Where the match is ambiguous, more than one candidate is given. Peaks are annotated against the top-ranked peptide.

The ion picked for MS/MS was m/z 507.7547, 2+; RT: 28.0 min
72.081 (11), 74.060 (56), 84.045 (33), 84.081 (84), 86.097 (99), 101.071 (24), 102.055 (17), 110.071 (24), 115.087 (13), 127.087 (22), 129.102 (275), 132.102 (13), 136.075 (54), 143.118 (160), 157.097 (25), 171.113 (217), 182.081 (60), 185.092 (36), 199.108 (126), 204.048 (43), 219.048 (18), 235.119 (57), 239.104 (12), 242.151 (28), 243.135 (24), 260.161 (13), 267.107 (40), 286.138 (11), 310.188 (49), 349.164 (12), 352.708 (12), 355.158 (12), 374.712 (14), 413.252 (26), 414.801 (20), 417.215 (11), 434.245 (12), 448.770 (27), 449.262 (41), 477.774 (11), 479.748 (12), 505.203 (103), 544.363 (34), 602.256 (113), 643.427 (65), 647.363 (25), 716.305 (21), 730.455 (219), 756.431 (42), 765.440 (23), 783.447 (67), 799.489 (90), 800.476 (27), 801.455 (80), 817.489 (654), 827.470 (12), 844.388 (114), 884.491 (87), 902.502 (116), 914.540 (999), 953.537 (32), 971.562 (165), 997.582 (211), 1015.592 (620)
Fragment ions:
b2 171.113
a2 143.118
y7 844.388
y5 602.256
y4 505.203
imm. L/I 86.097
imm. K-NH3 84.081
y1 182.081
imm. Y 136.075
imm. E-H2O 84.045
b4 413.252
b6 647.363
imm. H 110.071
y6 716.305
imm. E 102.055
y2 239.104
b8(2+) 417.215
ID: GLKNPHEGY (0.99)
Molecular formula: C45H67N13O14 | Calculated mass: 1013.4930 Da | Error: +1.8 ppm | Matched intensity: 20% | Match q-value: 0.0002 | Protein match: C1q-related factor (C1QL1, O75973) | Measured neutral mass: 1013.495 Da | Residues the ladder does not order: G1-L2
Likely also present: TPSSVRKQL (2+), giving y1 132.102, b2 199.108, y2 260.161, b3 286.138, y5 643.427, y6 730.455, b7 756.431, y7 817.489, b8 884.491, y8 914.540

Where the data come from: Species sampled: Homo sapiens. Recorded for this sample: extract: MHC class I immunoprecipitated peptides. Take into account that no protease digestion was applied to these peptides. Measurements were performed with orbitrap as the instrument.